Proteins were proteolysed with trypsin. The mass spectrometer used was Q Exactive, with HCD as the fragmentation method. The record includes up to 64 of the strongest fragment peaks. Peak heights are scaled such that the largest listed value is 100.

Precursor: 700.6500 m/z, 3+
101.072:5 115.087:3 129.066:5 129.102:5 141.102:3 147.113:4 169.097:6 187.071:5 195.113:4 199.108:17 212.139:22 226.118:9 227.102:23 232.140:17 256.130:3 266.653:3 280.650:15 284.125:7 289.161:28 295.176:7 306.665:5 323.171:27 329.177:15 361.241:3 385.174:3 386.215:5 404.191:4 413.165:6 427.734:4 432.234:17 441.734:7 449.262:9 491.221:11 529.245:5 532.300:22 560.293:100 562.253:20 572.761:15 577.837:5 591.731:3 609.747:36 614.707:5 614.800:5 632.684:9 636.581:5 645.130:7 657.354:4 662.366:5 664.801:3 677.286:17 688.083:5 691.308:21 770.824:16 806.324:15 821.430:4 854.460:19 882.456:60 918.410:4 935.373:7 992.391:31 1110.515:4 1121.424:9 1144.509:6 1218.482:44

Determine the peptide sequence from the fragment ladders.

Precursor at m/z 700.6500 and 3+, hence neutral mass 2098.928 Da.

The y-ion series, read from the C-terminus, with a start of 19.018 (water plus a proton):
y2 232.140: +213.122 = a mass that would fit G + R, or N + V
y3 289.161: +57.021 = G
y4 404.191: +115.030 = D
y5 491.221: +87.030 = S
y6 562.253: +71.032 = A
y7 677.286: +115.033 = D
y8 806.324: +129.038 = E
y9 935.373: +129.049 = E
y10 992.391: +57.018 = G
y11 1121.424: +129.033 = E
y12 1218.482: +97.058 = P
Going from the last y ion to the whole peptide (MH+): 881.45 = a gap (residues unknown)

For the b series, read from the N-terminus and start from a proton (1.007):
b(n) 432.234: +431.227 = a gap (residues unknown)
b(n) 560.293: +128.059 = Q
b(n) 657.354: +97.061 = P
b(n) 882.456: +225.102 = a mass that would fit P + Q

So far the sequence reads [gap 431.227]QP[gap 225.102]PEGEEDASDG[gap 213.122], with masses in place of the unread parts.

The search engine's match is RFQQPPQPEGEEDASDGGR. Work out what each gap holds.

Gap 431.227 -> RFQ (431.228)
Gap 225.102 -> PQ (225.111)
Gap 213.122 -> GR (213.123)
The whole peptide comes to 2098.930 Da, against 2098.928 measured.

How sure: 99%
What each peak is:
immonium Q 101.072
internal EG 187.071
internal PP 195.113
internal PE-28 199.108
internal QP 226.118
internal PE 227.102
y2 232.140
b4^2+ 280.650
internal PEG 284.125
y3 289.161
internal QPP 323.171
b5^2+ 329.177
y4 404.191
internal PEGE 413.165
b3 432.234
b7^2+ 441.734
y5 491.221
a4 532.300
b4 560.293
y6 562.253
y12^2+ 609.747
b5 657.354
y7 677.286
y15^2+ 770.824
y8 806.324
a7 854.460
b7 882.456
y9 935.373
y10 992.391
y11 1121.424
y12 1218.482